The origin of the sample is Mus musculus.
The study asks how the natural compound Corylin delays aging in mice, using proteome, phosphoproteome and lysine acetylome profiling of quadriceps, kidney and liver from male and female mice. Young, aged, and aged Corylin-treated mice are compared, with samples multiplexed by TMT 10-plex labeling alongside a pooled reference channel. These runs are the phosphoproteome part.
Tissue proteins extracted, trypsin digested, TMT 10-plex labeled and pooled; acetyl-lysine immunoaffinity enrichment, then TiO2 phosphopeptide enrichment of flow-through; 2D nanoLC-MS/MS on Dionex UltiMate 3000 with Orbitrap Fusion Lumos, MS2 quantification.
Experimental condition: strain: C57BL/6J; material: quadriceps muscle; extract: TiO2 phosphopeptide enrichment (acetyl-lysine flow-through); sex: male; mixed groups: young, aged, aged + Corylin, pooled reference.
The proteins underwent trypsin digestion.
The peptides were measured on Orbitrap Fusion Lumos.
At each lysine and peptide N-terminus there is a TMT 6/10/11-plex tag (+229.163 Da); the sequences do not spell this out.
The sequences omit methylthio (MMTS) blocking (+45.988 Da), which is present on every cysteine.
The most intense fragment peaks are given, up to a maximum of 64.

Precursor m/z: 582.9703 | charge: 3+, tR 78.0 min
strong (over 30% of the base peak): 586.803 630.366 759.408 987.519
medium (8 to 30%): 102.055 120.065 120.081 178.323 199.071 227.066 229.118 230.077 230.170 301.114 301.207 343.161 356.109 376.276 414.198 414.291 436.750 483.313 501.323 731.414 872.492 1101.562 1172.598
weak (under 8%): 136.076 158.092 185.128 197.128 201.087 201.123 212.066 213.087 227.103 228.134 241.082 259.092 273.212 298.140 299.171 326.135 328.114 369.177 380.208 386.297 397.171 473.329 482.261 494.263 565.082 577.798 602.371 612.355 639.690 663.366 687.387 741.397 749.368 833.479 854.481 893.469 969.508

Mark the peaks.
120.065 -> y1 | 301.207 -> b1 | 414.291 -> b2 | 501.323 -> b3 | 630.366 -> b4 | 759.408 -> b5 | 872.492 -> b6 | 987.519 -> b7 | 1101.562 -> b8 | 1172.598 -> b9 | 102.055 -> y1-H2O | 483.313 -> b3-H2O | 612.355 -> b4-H2O | 741.397 -> b5-H2O | 854.481 -> b6-H2O | 969.508 -> b7-H2O | 273.212 -> a1 | 386.297 -> a2 | 473.329 -> a3 | 602.371 -> a4 | 731.414 -> a5 | 185.128 -> internal AL | 201.123 -> internal IS | 228.134 -> internal LN | 229.118 -> internal LD | 230.077 -> internal DN | 241.082 -> internal EE-H2O | 259.092 -> internal EE | 299.171 -> internal NAL | 301.114 -> internal DNA | 343.161 -> internal LDN | 414.198 -> internal LDNA | 230.170 -> tag ion

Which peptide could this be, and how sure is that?
AISEELDNALNDIT, very strong

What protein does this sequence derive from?
Tropomyosin beta chain (Tpm2, P58774), residues 269 to 282.

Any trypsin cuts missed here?
Missed sites: 0.

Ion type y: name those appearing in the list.
y1.